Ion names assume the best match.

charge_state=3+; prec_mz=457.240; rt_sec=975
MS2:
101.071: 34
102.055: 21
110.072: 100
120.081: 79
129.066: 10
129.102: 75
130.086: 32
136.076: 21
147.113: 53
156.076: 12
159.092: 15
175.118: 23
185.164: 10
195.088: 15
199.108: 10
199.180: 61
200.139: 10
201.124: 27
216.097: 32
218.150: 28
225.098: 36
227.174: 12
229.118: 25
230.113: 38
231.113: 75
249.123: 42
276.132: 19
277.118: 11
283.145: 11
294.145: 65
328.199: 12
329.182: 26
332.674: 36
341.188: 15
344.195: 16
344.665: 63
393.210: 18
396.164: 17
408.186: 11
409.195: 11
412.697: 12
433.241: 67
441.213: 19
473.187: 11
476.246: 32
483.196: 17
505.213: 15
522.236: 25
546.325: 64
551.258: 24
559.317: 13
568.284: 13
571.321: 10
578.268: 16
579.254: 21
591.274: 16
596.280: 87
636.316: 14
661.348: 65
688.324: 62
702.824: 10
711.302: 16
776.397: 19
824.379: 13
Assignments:
* 147.113 = y1
* 218.150 = y2
* 433.241 = y4
* 546.325 = y5
* 661.348 = y6
* 201.124 = b2
* 596.280 = b6
* 412.697 = b8^2
* 129.102 = y1-18
* 130.086 = y1-17
* 200.139 = y2-18
* 328.199 = y3-18
* 329.182 = y3-17
* 578.268 = b6-18
* 579.254 = b6-17
* 568.284 = a6
* 396.164 = internal HSGN
* 101.071 = immonium Q
* 110.072 = immonium H
Sequence: ISHSGNIDLSQAK (confident)
Modifications: none
Monoisotopic mass: 1368.6997 Da

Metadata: Peptides were produced with trypsin as the protease. Tandem mass spectra were obtained on Q Exactive HF by means of HCD fragmentation.